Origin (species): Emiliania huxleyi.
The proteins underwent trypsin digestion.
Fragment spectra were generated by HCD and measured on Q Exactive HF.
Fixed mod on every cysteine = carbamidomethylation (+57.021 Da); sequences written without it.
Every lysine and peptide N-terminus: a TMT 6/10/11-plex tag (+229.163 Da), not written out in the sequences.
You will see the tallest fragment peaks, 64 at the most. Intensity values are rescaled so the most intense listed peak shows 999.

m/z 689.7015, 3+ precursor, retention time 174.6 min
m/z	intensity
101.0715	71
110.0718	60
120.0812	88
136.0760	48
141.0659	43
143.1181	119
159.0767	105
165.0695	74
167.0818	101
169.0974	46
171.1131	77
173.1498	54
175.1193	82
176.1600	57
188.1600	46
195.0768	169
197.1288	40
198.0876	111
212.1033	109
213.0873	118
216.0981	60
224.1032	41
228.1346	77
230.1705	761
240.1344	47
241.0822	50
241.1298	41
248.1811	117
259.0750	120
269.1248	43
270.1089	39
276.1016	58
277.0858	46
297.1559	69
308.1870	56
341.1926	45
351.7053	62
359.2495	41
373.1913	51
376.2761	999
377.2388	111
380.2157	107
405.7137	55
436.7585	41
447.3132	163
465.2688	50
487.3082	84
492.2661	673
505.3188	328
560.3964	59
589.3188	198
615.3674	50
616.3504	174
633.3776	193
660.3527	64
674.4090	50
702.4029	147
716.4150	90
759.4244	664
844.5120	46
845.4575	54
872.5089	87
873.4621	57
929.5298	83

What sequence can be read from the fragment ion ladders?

Precursor: m/z 689.7015; charge: 3+; neutral mass: 2066.083 Da.

Beginning at water plus a proton (19.018), read the y ions from the C-terminus:
y1 376.2761: +357.2583 = K(+229.16)
y2 505.3188: +129.0427 = E
y3 633.3776: +128.0588 = Q
Last y ion to whole peptide (MH+): 1433.71 = a gap, left open

The b series is read from the N-terminus and starts from a proton (1.007):
b1 377.2388: +376.2315 = F with the terminal +229.16
b2 492.2661: +115.0273 = D
b3 589.3188: +97.0527 = P
b4 702.4029: +113.0841 = L/I
b5 759.4244: +57.0215 = G
b6 872.5089: +113.0845 = L/I
b7 929.5298: +57.0209 = G

From b 929.5298, y 633.3776 and the neutral mass: 505.19 = a gap, left open

What the steps support is FDPLGLG[gap 505.19]QEK; they leave the rest open. L is written for L/I.

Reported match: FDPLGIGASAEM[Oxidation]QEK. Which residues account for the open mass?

Gap 505.19 -> ASAEM[Oxidation] (505.184)
The whole peptide comes to 2066.076 Da, against 2066.083 measured.

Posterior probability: 99%
Peak assignments: imm Q (101.0715), imm F (120.0812), internal AS-H2O (141.0659), internal LG-CO (143.1181), internal AS (159.0767), internal LG (171.1131), internal GAS-H2O (198.0876), internal DP (213.0873), internal GAS (216.0981), internal GIG (228.1346), cleaved tag (230.1705), internal EM[Oxidation]-H2O (259.0750), internal M[Oxidation]Q (276.1016), internal EM[Oxidation] (277.0858), y3-H2O++ (308.1870), y1-NH3+ (359.2495), y1+ (376.2761), b1+ (377.2388), y2-H2O+ (487.3082), b2+ (492.2661), y2+ (505.3188), b3+ (589.3188), y3-H2O+ (615.3674), y3-NH3+ (616.3504), y3+ (633.3776), a4+ (674.4090), b4+ (702.4029), y4-CH4SO+ (716.4150), b5+ (759.4244), a6+ (844.5120), y5-CH4SO+ (845.4575), b6+ (872.5089), b7+ (929.5298)